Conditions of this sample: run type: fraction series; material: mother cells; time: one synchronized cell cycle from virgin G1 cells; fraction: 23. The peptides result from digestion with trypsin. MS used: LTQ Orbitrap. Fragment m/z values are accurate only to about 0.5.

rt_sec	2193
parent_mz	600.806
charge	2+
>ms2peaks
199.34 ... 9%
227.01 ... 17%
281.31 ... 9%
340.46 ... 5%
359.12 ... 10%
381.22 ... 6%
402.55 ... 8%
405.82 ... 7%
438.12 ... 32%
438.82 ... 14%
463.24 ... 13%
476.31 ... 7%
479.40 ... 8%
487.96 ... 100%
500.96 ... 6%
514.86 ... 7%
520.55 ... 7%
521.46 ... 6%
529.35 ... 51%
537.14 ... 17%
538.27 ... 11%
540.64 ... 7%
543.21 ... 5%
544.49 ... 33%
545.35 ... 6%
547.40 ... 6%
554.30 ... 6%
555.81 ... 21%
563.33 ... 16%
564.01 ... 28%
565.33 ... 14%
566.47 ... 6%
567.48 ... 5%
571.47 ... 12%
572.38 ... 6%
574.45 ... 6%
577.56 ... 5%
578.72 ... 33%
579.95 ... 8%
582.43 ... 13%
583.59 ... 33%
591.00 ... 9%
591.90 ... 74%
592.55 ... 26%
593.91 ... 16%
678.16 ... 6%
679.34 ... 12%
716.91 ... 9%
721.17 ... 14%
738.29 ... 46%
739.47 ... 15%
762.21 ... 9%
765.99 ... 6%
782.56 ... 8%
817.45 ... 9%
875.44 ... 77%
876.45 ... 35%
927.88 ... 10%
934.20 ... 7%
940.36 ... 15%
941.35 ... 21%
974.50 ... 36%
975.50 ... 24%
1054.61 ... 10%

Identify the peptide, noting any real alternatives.
#1 IIVHC[Carbamidomethyl]WMNK | high

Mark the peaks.
738.29: y5
875.44: y6
438.12: y6(2+)
974.50: y7
487.96: y7(2+)
544.49: y8(2+)
227.01: b2
463.24: b4
940.36: b7
1054.61: b8
199.34: a2
591.90: precursor-18(2+)
739.47: y5+i
876.45: y6+i
975.50: y7+i

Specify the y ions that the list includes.
y5, y6, y7 and y8.

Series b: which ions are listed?
b2, b4, b7 and b8.